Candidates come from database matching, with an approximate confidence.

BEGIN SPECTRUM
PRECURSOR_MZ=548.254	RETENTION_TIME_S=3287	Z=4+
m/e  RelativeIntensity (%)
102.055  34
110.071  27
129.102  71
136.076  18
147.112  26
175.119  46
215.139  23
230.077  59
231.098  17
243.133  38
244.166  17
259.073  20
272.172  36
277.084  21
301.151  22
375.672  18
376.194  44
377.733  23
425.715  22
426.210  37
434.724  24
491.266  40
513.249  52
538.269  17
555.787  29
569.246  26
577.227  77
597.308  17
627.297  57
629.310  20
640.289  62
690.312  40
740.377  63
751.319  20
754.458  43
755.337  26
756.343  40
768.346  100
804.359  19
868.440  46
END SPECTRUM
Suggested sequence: KM[Oxidation]EGDLNEM[Oxidation]EIQLNHSNR
Estimated confidence: confident, 99%
Molecular formula: C87H144N28O34S2
Calculated monoisotopic mass: 2188.9841 Da
Cleavages seen: 12 of 17
Precursor neutral mass: 2188.987 Da
Interpreted peaks: {"175.119": "y_1", "376.194": "y_3", "513.249": "y_4", "627.297": "y_5", "740.377": "y_6", "868.440": "y_7", "434.724": "y_7++", "491.266": "y_8++", "555.787": "y_9++", "629.310": "y_10++", "577.227": "b_5", "690.312": "b_6", "804.359": "b_7", "425.715": "y_7-H2O++", "426.210": "y_7-NH3++", "597.308": "y_10-CH4SO++", "215.139": "internal-EI-CO", "243.133": "internal-EI", "259.073": "internal-M[Oxidation]E-H2O", "277.084": "internal-M[Oxidation]E", "102.055": "imm. E", "110.071": "imm. H"}

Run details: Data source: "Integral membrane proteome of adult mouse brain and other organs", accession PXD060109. Biological source: Mus musculus. The sample: genotype: wild type; material: skeletal muscle; extract: integral membrane fraction (carbonate-extracted); time: adult. Proteolytic enzyme: trypsin.